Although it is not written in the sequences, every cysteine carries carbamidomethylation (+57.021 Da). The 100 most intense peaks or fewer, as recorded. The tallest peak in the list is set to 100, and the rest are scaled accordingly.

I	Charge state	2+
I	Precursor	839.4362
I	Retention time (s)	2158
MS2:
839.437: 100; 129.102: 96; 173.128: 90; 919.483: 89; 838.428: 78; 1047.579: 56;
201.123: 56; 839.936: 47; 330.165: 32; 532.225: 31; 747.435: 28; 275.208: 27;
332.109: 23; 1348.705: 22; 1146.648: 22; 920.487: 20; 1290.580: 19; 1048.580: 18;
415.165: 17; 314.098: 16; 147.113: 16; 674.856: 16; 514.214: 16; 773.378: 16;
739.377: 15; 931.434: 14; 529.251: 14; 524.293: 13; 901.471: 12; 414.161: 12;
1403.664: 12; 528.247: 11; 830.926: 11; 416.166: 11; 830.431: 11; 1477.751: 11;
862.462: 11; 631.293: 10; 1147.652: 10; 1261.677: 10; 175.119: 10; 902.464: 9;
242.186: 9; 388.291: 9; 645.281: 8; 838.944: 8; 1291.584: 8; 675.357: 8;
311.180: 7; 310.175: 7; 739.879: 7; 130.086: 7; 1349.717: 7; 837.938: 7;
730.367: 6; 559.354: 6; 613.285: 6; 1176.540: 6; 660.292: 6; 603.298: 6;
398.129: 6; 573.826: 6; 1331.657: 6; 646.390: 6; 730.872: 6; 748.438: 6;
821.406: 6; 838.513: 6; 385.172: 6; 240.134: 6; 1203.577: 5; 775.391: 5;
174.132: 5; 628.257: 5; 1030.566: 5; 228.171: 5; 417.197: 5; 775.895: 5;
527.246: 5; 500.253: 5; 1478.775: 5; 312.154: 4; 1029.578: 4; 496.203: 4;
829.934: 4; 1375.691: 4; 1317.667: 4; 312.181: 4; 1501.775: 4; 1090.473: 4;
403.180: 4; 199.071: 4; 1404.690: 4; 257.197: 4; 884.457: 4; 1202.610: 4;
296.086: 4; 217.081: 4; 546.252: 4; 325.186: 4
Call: SLESDVKGDTSGNLKK
Reliability: 0.99
Modified residues: none
Chemical formula: C69H120N20O28
Theoretical neutral mass: 1676.8581 Da
Share of listed intensity explained: 76%
Backbone bonds with an ion: 14 of 15
Measured neutral mass: 1676.858 Da
Fragment annotation: 129.102 = y1-H2O | 130.086 = y1-NH3 | 147.113 = y1 | 173.128 = a2 | 174.132 = a2 isotope | 199.071 = internal-ES-H2O | 201.123 = b2 | 217.081 = internal-ES | 228.171 = internal-VK | 242.186 = internal-LK | 257.197 = y2-H2O | 275.208 = y2 | 312.154 = b3-H2O | 314.098 = internal-ESD-H2O | 330.165 = b3 | 332.109 = internal-ESD | 388.291 = y3 | 417.197 = b4 | 514.214 = b5-H2O | 524.293 = y10 2+ | 532.225 = b5 | 559.354 = y5 | 573.826 = y11 2+ | 603.298 = a6 | 613.285 = b6-H2O | 631.293 = b6 | 646.390 = y6 | 674.856 = y13 2+ | 675.357 = y13 2+ isotope | 730.367 = y14-H2O 2+ | 730.872 = y14-H2O 2+ isotope | 739.377 = y14 2+ | 739.879 = y14 2+ isotope | 747.435 = y7 | 748.438 = y7 isotope | 830.431 = p-H2O 2+ | 830.926 = p-H2O 2+ isotope | 839.437 = p 2+ | 839.936 = p 2+ isotope | 862.462 = y8 | 901.471 = y9-H2O | 919.483 = y9 | 920.487 = y9 isotope | 931.434 = b9 | 1047.579 = y10 | 1048.580 = y10 isotope | 1146.648 = y11 | 1147.652 = y11 isotope | 1176.540 = b12 | 1261.677 = y12 | 1290.580 = b13 | 1291.584 = b13 isotope | 1348.705 = y13 | 1349.717 = y13 isotope | 1403.664 = b14 | 1477.751 = y14

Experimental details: Sample source (organism): Homo sapiens. Sample conditions: clinical group: histologically normal; time: fetal; material: gut; extract: basic reversed-phase peptide fractionation; method: basic reversed-phase fractionation, LTQ Orbitrap Elite; fraction: 11. Protease: trypsin. Peptides were fragmented with HCD.